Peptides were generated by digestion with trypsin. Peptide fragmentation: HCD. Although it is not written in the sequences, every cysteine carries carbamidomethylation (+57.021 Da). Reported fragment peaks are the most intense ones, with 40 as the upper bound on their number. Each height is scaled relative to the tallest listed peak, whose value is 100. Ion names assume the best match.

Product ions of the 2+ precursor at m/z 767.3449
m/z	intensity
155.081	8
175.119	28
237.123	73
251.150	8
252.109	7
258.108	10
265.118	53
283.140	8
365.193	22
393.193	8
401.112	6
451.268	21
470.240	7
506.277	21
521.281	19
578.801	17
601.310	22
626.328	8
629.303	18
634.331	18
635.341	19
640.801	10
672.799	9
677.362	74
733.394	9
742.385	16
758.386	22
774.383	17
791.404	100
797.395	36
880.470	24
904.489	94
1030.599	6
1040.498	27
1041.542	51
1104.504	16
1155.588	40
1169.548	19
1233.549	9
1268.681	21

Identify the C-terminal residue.
R = arginine.

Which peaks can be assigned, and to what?
y6 = 797.395, y1 = 175.119, y8-CH4SO = 1040.498, y7-CH4SO = 880.470, y4 = 506.277, y9-CH4SO = 1169.548, y5 = 634.331, y8 = 1104.504, y9 = 1233.549, y10-NH3++ = 672.799, b3-H2O = 283.140, y3 = 393.193, b2-H2O = 155.081

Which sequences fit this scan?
{"ATQECFYQLM[Oxidation]AR": "very strong, 99%"}

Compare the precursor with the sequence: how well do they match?
A theoretical m/z of 767.3449 puts the error at 0.0 ppm.

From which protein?
3-methyl-2-oxobutanoate dehydrogenase (2-methylpropanoyl-transferring) (B9G79_13730, A0A1Z3NAU4, Bdellovibrio bacteriovorus), residues 299 to 310 (shared; other genes: 1).

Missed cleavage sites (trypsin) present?
Missed cleavages: none.